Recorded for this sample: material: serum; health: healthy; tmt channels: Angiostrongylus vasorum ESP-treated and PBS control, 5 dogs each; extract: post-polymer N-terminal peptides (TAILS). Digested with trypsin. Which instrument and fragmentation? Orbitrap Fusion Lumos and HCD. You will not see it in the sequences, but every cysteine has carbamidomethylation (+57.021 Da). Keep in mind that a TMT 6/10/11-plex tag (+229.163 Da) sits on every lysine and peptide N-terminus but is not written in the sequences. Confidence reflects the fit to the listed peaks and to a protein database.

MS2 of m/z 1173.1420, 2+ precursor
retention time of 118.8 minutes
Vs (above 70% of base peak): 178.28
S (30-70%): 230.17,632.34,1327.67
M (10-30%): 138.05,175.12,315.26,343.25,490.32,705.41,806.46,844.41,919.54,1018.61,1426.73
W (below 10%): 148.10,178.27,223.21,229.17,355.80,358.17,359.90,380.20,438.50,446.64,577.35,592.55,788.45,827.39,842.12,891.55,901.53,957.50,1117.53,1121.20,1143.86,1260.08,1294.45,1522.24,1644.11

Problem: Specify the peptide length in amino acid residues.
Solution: It has 19 residues.

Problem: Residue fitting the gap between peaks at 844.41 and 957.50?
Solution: Observed difference: 113.09. Matching residue: leucine or isoleucine (L/I). Residue mass: 113.08.

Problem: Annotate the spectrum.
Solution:
175.12  y1+
230.17  cleaved tag
315.26  a1+
343.25  b1+
358.17  y3-NH3+
490.32  b2+
577.35  b3+
632.34  y6+
705.41  b4+
788.45  b5-H2O+
806.46  b5+
827.39  y8-NH3+
844.41  y8+
891.55  a6+
901.53  b6-H2O+
919.54  b6+
957.50  y9+
1018.61  b7+
1117.53  y10+
1327.67  y12+
1426.73  y13+

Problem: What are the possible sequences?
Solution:
1. IFSQTIVPICLPDSGLAER, confident

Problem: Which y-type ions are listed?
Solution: y1, y6, y8, y9, y10, y12 and y13.

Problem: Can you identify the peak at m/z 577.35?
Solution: m/z 577.35 is assigned as b3+, that is, the first 3 residues (IFS), charge 1+.

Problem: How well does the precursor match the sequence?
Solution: +1.3 ppm, based on a calculated m/z of 1173.1405.

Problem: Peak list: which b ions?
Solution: b1, b2, b3, b4, b5, b6 and b7.